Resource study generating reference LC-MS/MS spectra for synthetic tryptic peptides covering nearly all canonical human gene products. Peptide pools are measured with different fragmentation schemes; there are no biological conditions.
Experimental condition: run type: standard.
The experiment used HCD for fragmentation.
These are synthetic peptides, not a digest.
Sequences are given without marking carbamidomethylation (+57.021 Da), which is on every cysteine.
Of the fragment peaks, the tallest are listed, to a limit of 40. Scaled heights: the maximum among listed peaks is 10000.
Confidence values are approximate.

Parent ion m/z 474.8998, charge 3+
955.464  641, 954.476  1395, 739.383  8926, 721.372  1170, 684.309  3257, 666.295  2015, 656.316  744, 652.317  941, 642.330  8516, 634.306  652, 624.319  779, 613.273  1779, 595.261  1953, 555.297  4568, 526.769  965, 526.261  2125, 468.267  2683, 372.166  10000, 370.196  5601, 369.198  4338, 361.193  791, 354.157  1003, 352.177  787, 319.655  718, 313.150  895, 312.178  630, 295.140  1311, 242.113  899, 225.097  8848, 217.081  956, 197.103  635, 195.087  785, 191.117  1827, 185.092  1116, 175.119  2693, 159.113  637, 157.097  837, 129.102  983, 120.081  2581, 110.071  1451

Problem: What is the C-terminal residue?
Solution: Arginine, R.

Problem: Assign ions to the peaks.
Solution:
175.119	y1+
312.178	y2+
369.198	y3+
468.267	y4+
555.297	y5+
642.330	y6+
739.383	y7+
370.196	y7++
954.476	y10+
526.261	y11++
225.097	b2+
372.166	b3+
613.273	b6+
684.309	b7+
624.319	y6-H2O+
721.372	y7-H2O+
361.193	y7-H2O++
354.157	b3-H2O+
595.261	b6-H2O+
666.295	b7-H2O+
197.103	a2+
656.316	a7+
129.102	internal VG-CO
157.097	internal VG
185.092	internal PS
195.087	internal GH
242.113	internal PGS
313.150	internal PGSA
110.071	immonium H
120.081	immonium F

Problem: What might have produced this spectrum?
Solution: {"SHFPGSAPSSVGHR": "99%"}

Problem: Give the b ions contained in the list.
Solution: b2, b3, b6 and b7.

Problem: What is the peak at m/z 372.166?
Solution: The ion b3+ accounts for m/z 372.166: the first 3 residues (SHF), charge 1+.